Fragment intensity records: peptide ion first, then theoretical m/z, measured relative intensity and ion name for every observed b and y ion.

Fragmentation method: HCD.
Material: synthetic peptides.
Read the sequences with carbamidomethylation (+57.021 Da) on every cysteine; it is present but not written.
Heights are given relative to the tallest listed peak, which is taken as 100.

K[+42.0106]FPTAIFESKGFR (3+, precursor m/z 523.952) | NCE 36
175.119 9 y1
297.672 4 y5(2+)
318.181 10 b2
322.187 2 y2
362.193 2 y6(2+)
379.209 17 y3
435.727 14 y7(2+)
492.269 10 y8(2+)
507.304 10 y4
527.788 14 y9(2+)
578.311 19 y10(2+)
587.319 4 b5
594.336 37 y5
626.838 30 y11(2+)
723.378 38 y6
870.447 100 y7
983.531 37 y8
1054.568 44 y9
1155.616 30 y10

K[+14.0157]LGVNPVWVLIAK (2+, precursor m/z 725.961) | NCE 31
147.113 32 y1
218.150 72 y2
256.202 7 b2
312.197 2 b6(2+)
313.223 2 b3
331.234 34 y3
361.732 8 b7(2+)
412.292 9 b4
444.318 24 y4
454.771 61 b8(2+)
504.305 86 b9(2+)
526.335 22 b5
543.386 7 y5
560.847 36 b10(2+)
617.390 7 b11(2+)
652.908 3 b12(2+)
722.456 42 b7
729.466 9 y6
908.535 51 b8
925.587 15 y8
1007.604 88 b9
1039.630 10 y9
1120.688 100 b10
1195.720 18 y11
1233.772 41 b11
1304.809 20 b12
1308.804 7 y12

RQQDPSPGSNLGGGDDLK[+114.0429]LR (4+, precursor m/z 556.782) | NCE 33
175.119 10 y1
207.116 2 b3(2+)
264.630 11 b4(2+)
265.674 2 y3(2+)
285.167 8 b2
288.203 18 y2
313.156 12 b5(2+)
322.216 3 y4(2+)
356.672 6 b6(2+)
413.226 10 b3
437.243 3 y6(2+)
465.754 3 y7(2+)
494.265 4 y8(2+)
504.930 7 y14(3+)
522.775 7 y9(2+)
528.253 100 b4
530.341 27 y3
534.247 1 b10(2+)
579.317 4 y10(2+)
619.300 1 b12(2+)
625.305 11 b5
643.425 16 y4
679.855 3 y12(2+)
708.365 3 y13(2+)
712.337 49 b6
756.892 71 y14(2+)
758.452 12 y5
800.408 2 y15(2+)
866.411 2 b8
873.479 8 y6
930.500 10 y7
987.522 19 y8
1044.543 52 y9
1067.486 2 b10
1157.627 7 y10
1271.670 3 y11
1358.702 2 y12
1415.724 2 y13

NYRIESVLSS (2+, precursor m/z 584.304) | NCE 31
106.050 9 y1
193.082 58 y2
306.166 7 y3
382.190 5 b6(2+)
431.725 6 b7(2+)
434.215 3 b3
488.267 2 b8(2+)
492.266 6 y5
531.783 7 b9(2+)
547.299 2 b4
676.341 11 b5
763.373 26 b6
862.442 100 b7
890.494 3 y8
975.526 71 b8
1053.557 1 y9
1062.558 4 b9

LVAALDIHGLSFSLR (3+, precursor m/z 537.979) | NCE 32
175.119 6 y1
213.160 28 b2
284.197 5 b3
375.235 3 y3
458.754 35 y8(2+)
515.296 23 y9(2+)
522.303 7 y4
572.809 13 y10(2+)
609.336 14 y5
629.351 22 y11(2+)
664.870 23 y12(2+)
700.388 100 y13(2+)
722.420 9 y6
749.922 13 y14(2+)
779.441 64 y7
916.500 53 y8
1029.584 9 y9
1144.611 14 y10
1257.695 2 y11

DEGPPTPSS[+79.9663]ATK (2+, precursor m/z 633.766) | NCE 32
147.113 33 y1
245.077 40 b2
302.098 27 b3
399.151 11 b4
483.221 72 y9(2+)
511.731 11 y10(2+)
597.251 15 b6
670.281 64 y6
868.381 100 y8
965.434 20 y9
1022.455 28 y10

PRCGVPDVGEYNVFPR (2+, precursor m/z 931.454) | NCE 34
175.119 38 y1
254.161 29 b2
272.172 21 y2
419.240 11 y3
534.251 12 b10(2+)
570.282 37 b5
615.782 22 b11(2+)
632.352 9 y5
672.804 16 b12(2+)
782.361 92 b7
795.415 27 y6
882.928 12 y15(2+)
981.479 17 y8
1067.494 22 b10
1080.547 100 y9
1230.557 9 b11
1292.627 95 y11
1344.600 18 b12
1443.669 13 b13
1448.717 12 y13
1590.737 19 b14
1608.748 33 y14

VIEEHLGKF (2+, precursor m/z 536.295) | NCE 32
166.086 23 y1
213.160 31 b2
294.181 6 y2
301.176 3 y5(2+)
342.202 4 b3
351.203 12 y3
430.219 5 y7(2+)
464.287 14 y4
486.761 26 y8(2+)
601.346 26 y5
608.304 9 b5
721.388 7 b6
730.388 19 y6
859.431 100 y7
906.504 2 b8
972.515 28 y8